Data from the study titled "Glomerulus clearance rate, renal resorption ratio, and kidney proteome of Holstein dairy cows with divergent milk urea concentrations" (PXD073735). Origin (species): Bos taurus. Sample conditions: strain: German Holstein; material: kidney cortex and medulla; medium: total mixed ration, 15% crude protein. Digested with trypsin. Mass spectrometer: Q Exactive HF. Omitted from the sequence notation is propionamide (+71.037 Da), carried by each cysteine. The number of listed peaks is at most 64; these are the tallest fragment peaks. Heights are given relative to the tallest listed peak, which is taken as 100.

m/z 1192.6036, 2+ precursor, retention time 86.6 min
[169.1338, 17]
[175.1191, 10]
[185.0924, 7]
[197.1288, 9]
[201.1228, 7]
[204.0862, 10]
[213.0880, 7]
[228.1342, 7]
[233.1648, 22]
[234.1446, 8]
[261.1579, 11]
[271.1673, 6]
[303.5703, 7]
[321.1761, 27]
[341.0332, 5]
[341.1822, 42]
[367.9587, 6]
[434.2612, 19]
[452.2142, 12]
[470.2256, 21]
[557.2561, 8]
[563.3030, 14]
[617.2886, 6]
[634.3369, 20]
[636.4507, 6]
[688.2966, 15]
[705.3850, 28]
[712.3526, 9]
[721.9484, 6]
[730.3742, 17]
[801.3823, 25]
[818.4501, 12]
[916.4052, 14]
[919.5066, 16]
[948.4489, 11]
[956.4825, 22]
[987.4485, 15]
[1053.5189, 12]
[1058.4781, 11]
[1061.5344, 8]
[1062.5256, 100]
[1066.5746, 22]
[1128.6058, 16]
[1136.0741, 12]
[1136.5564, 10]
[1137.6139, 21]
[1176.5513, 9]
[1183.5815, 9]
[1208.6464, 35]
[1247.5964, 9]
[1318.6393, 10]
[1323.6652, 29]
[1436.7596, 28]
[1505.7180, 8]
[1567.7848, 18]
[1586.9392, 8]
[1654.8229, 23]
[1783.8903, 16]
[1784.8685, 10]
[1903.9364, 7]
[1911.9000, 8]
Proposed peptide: LFPDKESMLDAAFTLAAEISSK
Chance of being right: 99%
Modifications: none | Matched intensity: 75% | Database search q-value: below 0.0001 | Measured neutral mass: 2383.193 Da | Residues whose order the peaks leave open: P3-D4, S21-K22
Peak identities:
- 185.0924: internal PD-CO
- 201.1228: internal IS
- 213.0880: internal PD
- 233.1648: a2
- 234.1446: y2
- 261.1579: b2
- 321.1761: y3
- 341.1822: internal PDK
- 434.2612: y4
- 470.2256: internal PDKE
- 557.2561: internal PDKES
- 563.3030: y5
- 634.3369: y6
- 688.2966: internal PDKESM
- 705.3850: y7
- 712.3526: b6-H2O
- 730.3742: b6
- 818.4501: y8
- 919.5066: y9
- 948.4489: b8
- 956.4825: y18^2
- 1053.5189: y20-H2O^2
- 1061.5344: b9
- 1062.5256: y20^2
- 1066.5746: y10
- 1136.0741: y21^2
- 1137.6139: y11
- 1176.5513: b10
- 1183.5815: parent-H2O^2
- 1208.6464: y12
- 1247.5964: b11
- 1318.6393: b12
- 1323.6652: y13
- 1436.7596: y14
- 1567.7848: y15
- 1654.8229: y16
- 1783.8903: y17